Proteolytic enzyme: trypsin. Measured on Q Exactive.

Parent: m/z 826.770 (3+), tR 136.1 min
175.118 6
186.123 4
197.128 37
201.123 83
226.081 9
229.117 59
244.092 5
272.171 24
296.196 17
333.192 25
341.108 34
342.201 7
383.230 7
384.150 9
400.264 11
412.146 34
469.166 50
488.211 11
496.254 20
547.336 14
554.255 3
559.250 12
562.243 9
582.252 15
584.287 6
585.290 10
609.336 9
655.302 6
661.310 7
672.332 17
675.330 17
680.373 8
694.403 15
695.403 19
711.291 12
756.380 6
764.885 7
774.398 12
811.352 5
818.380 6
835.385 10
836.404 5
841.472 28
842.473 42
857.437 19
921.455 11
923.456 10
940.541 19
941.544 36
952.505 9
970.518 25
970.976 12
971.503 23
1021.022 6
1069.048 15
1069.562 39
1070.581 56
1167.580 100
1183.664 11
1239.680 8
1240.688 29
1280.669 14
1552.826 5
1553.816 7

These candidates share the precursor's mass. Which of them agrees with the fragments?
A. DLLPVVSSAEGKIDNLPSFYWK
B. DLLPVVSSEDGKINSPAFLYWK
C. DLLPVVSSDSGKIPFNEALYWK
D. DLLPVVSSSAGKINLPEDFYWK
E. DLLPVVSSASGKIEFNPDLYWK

The peptide is DLLPVVSSDSGKIPFNEALYWK (C). b and y ions matched: 8 for A, 8 for B, 14 for C, 7 for D and 8 for E.

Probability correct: 0.99
Explained peaks: 201.123 = a2; 229.117 = b2; 296.196 = int. PVV; 333.192 = y2; 342.201 = b3; 383.230 = int. PVVS; 488.211 = int. PFNE; 496.254 = y3; 559.250 = int. PFNEA; 584.287 = y9²⁺; 585.290 = int. PVVSSD; 609.336 = y4; 672.332 = int. PFNEAL; 680.373 = y5; 921.455 = y16²⁺; 923.456 = y7; 970.976 = y17²⁺; 1069.048 = y19²⁺; 1167.580 = y9; 1280.669 = y10; 1552.826 = y13